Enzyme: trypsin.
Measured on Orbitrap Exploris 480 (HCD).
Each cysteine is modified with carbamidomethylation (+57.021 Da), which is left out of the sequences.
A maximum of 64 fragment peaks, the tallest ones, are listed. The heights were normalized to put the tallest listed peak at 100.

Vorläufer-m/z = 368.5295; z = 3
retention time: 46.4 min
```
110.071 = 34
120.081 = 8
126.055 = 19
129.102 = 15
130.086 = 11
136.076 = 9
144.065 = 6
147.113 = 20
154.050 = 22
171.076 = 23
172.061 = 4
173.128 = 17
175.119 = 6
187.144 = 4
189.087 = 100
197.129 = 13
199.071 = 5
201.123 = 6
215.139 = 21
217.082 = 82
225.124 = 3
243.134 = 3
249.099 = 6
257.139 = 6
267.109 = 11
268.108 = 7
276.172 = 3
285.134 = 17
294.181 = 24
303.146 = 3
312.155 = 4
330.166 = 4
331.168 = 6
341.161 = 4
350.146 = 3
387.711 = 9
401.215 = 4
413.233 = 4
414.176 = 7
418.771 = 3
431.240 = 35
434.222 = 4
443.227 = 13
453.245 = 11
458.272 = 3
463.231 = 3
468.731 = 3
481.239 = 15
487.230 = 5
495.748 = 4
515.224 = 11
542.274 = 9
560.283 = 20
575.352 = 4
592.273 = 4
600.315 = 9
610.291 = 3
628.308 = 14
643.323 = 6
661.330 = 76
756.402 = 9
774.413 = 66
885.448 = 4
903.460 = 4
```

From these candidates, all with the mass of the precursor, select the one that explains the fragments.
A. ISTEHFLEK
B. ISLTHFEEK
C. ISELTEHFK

Select C (ISELTEHFK). b and y ions that find a matching peak: 4 for A, 4 for B and 12 for C.

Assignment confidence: 0.99
What each peak is: 110.071 = immonium H, 120.081 = immonium F, 129.102 = y_1-H2O, 130.086 = y_1-NH3, 147.113 = y_1, 173.128 = a_2, 187.144 = int LT-CO, 189.087 = int SE-CO, 197.129 = int LT-H2O, 199.071 = int SE-H2O, 201.123 = b_2, 215.139 = int LT, 217.082 = int SE, 225.124 = int EL-H2O, 243.134 = int EL, 249.099 = int EH-H2O, 257.139 = int HF-CO, 267.109 = int EH, 276.172 = y_2-H2O, 285.134 = int HF, 294.181 = y_2, 312.155 = b_3-H2O, 330.166 = b_3, 331.168 = y_5++, 387.711 = y_6++, 413.233 = y_3-H2O, 414.176 = int EHF, 431.240 = y_3, 443.227 = y_7-H2O++, 481.239 = int LTEH, 487.230 = y_8-NH3++, 495.748 = y_8++, 515.224 = int TEHF, 542.274 = y_4-H2O, 560.283 = y_4, 643.323 = y_5-H2O, 661.330 = y_5, 756.402 = y_6-H2O, 774.413 = y_6, 885.448 = y_7-H2O, 903.460 = y_7